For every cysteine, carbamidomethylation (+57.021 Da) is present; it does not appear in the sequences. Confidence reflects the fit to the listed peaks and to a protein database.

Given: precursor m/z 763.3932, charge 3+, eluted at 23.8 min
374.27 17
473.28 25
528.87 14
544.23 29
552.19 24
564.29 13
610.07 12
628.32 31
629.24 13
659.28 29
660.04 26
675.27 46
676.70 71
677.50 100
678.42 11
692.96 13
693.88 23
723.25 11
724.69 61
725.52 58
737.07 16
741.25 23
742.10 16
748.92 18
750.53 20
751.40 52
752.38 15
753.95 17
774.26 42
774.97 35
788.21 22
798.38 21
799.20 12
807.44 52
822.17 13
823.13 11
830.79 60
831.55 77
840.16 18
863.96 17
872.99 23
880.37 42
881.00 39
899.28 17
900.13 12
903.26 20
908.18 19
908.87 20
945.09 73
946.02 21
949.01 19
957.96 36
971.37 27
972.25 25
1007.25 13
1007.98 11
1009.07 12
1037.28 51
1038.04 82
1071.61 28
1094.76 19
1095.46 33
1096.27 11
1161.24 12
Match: VDGQEVLVMREEDIMAVVQK 99%
Chemical formula: C97H166N26O33S2
Theoretical neutral mass: 2287.1552 Da
Mass error: +1.1 ppm
Backbone bonds with an ion: 17 of 19
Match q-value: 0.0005
Order not shown by the fragments: V18-Q19
Interpreted peaks: 945.09 [y16 2+]; 724.69 [y12 2+]; 830.79 [y14 2+]; 807.44 [b14 2+]; 1037.28 [y18 2+]; 675.27 [y6]; 880.37 [y15 2+]; 774.26 [y13 2+]; 957.96 [b17 2+]; 1095.46 [y19 2+]; 628.32 [b6]; 659.28 [y11 2+]; 544.23 [y5]; 1071.61 [b19 2+]; 971.37 [b9]; 473.28 [y4]; 741.25 [b7]; 872.99 [b15 2+]; 788.21 [y7]; 903.26 [y8]; 949.01 [b17-H2O 2+]; 840.16 [b8]; 863.96 [b15-H2O 2+]; 374.27 [y3]; 564.29 [b10 2+]; 629.24 [b6 isotope]; 1009.07 [y17 2+]; 723.25 [b7-H2O]

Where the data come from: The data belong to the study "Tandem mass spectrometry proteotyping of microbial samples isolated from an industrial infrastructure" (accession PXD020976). Digestion protease: trypsin. Spectrometer: LTQ Orbitrap. MS2 resolution: low (0.5 m/z tolerance).